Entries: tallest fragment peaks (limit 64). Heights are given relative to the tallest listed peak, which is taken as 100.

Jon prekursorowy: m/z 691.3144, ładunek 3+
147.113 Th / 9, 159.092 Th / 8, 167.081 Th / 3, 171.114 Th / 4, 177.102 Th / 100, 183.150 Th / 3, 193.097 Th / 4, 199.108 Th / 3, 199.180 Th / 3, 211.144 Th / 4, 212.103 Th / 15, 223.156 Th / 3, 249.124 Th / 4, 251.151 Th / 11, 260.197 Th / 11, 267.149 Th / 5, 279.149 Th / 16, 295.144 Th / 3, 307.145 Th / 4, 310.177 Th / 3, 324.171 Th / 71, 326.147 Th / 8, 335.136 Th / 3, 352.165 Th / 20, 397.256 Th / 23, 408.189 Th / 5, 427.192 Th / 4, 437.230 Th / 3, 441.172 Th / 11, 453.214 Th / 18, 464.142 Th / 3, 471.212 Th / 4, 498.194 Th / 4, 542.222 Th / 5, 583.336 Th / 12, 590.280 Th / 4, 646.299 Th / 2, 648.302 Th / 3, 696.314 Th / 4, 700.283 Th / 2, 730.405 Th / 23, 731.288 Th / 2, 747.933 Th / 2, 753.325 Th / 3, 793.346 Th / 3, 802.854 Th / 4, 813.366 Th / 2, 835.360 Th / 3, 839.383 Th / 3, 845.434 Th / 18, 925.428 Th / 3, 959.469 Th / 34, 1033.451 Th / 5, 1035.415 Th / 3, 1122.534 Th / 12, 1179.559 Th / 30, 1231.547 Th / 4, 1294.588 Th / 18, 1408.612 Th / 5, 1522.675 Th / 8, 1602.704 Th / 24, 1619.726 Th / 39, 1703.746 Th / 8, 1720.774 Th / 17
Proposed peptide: [+57.0215]-FFTPNNDGYNDFWHIK (leaning)
Measured neutral mass: 2070.921 Da
Ions assigned: y(1) 147.113, imm. W 159.092, TP-CO internal 171.114, a(1) 177.102, TP internal 199.108, PN internal 212.103, HI-CO internal 223.156, FT internal 249.124, HI internal 251.151, y(2) 260.197, a(2) 324.171, PNN internal 326.147, GYN internal 335.136, b(2) 352.165, y(3) 397.256, TPNN internal 427.192, WHI internal 437.230, PNND internal 441.172, b(3) 453.214, FWH internal 471.212, PNNDG internal 498.194, y(4) 583.336, y(9)++ 590.280, b(5)-H2O 646.299, y(5) 730.405, y(12)-NH3++ 753.325, y(6) 845.434, y(15)-H2O++ 925.428, y(7) 959.469, y(8) 1122.534, y(9) 1179.559, y(10) 1294.588, y(12) 1522.675, y(13)-NH3 1602.704, y(13) 1619.726, y(14)-NH3 1703.746, y(14) 1720.774

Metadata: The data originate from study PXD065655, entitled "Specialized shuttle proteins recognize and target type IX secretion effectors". The sample was sourced from Flavobacterium johnsoniae. Sample conditions: strain: CJ1827 (streptomycin-resistant derivative of ATCC 17061); material: cell lysate; medium: Casitone Yeast Extract (CYE); extract: anti-GFP co-immunoprecipitation after DSSO cross-linking. enzyme=trypsin. Instrument of acquisition: Q Exactive Plus. Peaks come from MaxQuant's processed lists, in which most multiply charged fragments are given as 1+.